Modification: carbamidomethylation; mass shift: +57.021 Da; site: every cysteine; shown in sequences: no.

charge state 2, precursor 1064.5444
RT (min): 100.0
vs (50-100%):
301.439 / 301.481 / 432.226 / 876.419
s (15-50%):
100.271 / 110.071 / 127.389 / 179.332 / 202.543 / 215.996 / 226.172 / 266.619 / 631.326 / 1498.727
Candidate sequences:
#1 VNFAVVITDGHVTGSPCGGIK: low
Measured neutral mass: 2127.074 Da
Interpreted peaks: 631.326 = y6, 876.419 = y9, 1498.727 = y15, 432.226 = b4, 110.071 = imm. H

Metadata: Biological source: Sus scrofa domesticus. The protease here was trypsin. Tandem mass spectra were obtained on Q Exactive HF by means of HCD fragmentation.